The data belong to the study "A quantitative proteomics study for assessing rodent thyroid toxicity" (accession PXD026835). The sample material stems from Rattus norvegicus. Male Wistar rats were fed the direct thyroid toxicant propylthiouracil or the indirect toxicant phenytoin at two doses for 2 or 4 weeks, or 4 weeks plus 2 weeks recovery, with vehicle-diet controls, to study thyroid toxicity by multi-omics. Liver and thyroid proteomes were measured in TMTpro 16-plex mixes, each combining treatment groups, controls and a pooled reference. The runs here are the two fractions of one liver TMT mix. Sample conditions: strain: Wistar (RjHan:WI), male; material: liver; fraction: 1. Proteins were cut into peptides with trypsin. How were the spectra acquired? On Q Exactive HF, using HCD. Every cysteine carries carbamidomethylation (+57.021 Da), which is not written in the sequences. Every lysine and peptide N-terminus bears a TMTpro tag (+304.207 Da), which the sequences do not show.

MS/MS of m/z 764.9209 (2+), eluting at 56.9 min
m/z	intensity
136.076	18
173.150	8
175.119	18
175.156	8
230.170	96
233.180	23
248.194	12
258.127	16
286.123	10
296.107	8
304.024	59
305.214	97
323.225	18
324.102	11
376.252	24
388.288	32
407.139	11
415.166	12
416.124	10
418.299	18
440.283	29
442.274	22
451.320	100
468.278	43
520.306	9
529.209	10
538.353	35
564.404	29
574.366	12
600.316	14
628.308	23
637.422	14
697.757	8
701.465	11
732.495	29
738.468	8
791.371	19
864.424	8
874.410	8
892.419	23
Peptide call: YCYTVSK
Certainty: secure
Competing matches: -
Chemical formula: C57[13C]14H111N11[15N]4O19S; Theoretical neutral mass: 1527.8252 Da; Mass error: +1.3 ppm; Share of listed intensity explained: 46%; Backbone bonds with an ion: 6 of 6; Observed mass: 1527.827 Da; Residues whose order the peaks leave open: none
Fragment annotation:
136.076	18	Y immonium
173.150	8	?
175.119	18	?
175.156	8	?
230.170	96	?
233.180	23	?
248.194	12	?
258.127	16	?
286.123	10	?
296.107	8	?
304.024	59	?
305.214	97	intact tag
323.225	18	?
324.102	11	?
376.252	24	?
388.288	32	?
407.139	11	?
415.166	12	?
416.124	10	?
418.299	18	?
440.283	29	a(1)
442.274	22	?
451.320	100	y(1)
468.278	43	b(1)
520.306	9	?
529.209	10	?
538.353	35	y(2)
564.404	29	?
574.366	12	?
600.316	14	a(2)
628.308	23	b(2)
637.422	14	y(3)
697.757	8	?
701.465	11	?
732.495	29	?
738.468	8	y(4)
791.371	19	b(3)
864.424	8	a(4)
874.410	8	b(4)-H2O
892.419	23	b(4)